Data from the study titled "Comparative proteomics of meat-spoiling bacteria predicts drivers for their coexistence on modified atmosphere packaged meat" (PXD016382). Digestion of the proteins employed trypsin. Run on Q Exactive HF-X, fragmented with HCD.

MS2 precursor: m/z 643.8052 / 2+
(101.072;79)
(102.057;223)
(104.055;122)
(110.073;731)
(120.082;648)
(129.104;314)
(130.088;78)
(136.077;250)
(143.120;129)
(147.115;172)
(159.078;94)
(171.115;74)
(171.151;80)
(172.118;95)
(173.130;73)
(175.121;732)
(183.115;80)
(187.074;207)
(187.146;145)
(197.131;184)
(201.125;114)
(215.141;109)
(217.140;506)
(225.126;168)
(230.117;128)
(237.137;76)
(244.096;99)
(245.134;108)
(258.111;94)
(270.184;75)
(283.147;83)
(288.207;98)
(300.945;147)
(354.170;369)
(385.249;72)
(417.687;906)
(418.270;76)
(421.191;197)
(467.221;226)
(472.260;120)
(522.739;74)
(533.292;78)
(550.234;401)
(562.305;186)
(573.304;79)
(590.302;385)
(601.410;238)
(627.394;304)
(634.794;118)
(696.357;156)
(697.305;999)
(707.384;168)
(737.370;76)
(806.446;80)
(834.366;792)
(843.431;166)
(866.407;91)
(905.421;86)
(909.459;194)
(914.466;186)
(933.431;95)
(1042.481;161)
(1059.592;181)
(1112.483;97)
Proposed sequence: [Gln->pyro-Glu]-QLEVHFEMDR
Est. probability: 99%
Other possibilities: none close
Chemical formula: C56H83N15O18S
Theoretical neutral mass: 1285.5761 Da
Mass error: +15.3 ppm
Matched intensity: 58%
Observed mass: 1285.596 Da
Labelled peaks:
(101.072;79) imm. Q
(102.057;223) imm. E
(104.055;122) imm. M
(110.073;731) imm. H
(120.082;648) imm. F
(129.104;314) ?
(130.088;78) ?
(136.077;250) ?
(143.120;129) ?
(147.115;172) ?
(159.078;94) ?
(171.115;74) ?
(171.151;80) ?
(172.118;95) ?
(173.130;73) ?
(175.121;732) y1
(183.115;80) ?
(187.074;207) ?
(187.146;145) ?
(197.131;184) a2
(201.125;114) ?
(215.141;109) ?
(217.140;506) ?
(225.126;168) b2
(230.117;128) ?
(237.137;76) int. VH
(244.096;99) ?
(245.134;108) ?
(258.111;94) ?
(270.184;75) ?
(283.147;83) ?
(288.207;98) ?
(300.945;147) ?
(354.170;369) b3
(385.249;72) ?
(417.687;906) y6²⁺
(418.270;76) ?
(421.191;197) y3
(467.221;226) y7²⁺
(472.260;120) ?
(522.739;74) y8-H2O²⁺
(533.292;78) ?
(550.234;401) y4
(562.305;186) a5
(573.304;79) ?
(590.302;385) b5
(601.410;238) ?
(627.394;304) ?
(634.794;118) parent-H2O²⁺
(696.357;156) ?
(697.305;999) y5
(707.384;168) ?
(737.370;76) b6
(806.446;80) ?
(834.366;792) y6
(843.431;166) ?
(866.407;91) b7
(905.421;86) ?
(909.459;194) ?
(914.466;186) ?
(933.431;95) y7
(1042.481;161) ?
(1059.592;181) ?
(1112.483;97) b9